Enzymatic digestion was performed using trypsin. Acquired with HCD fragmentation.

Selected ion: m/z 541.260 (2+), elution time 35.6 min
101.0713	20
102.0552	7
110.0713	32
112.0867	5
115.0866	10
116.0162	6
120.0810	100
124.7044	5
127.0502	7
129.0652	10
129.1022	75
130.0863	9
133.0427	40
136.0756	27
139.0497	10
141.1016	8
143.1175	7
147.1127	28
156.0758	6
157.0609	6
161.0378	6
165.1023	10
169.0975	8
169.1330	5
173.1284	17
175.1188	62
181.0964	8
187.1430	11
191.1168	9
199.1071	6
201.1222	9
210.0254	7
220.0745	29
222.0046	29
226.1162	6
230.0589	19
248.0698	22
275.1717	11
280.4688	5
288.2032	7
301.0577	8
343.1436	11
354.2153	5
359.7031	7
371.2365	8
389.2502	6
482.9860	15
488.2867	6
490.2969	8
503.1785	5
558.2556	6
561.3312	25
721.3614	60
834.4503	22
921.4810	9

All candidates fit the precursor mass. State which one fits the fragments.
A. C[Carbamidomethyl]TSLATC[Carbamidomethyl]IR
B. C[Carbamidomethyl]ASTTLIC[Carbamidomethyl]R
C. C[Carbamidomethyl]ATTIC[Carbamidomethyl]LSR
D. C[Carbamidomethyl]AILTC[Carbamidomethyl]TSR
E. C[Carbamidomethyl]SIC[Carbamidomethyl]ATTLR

E - C[Carbamidomethyl]SIC[Carbamidomethyl]ATTLR. The b and y ions that match come to 3 for A, 2 for B, 2 for C, 2 for D and 9 for E.

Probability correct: 99%
Peak labels: {"imm. R-NH3": 112.0867, "a1": 133.0427, "y1": 175.1188, "a2": 220.0745, "b2-H2O": 230.0589, "b2": 248.0698, "y2": 288.2032, "b3-H2O": 343.1436, "y3-H2O": 371.2365, "y3": 389.2502, "y4": 490.2969, "b4-H2O": 503.1785, "y5": 561.3312, "y6": 721.3614, "y7": 834.4503, "y8": 921.4810}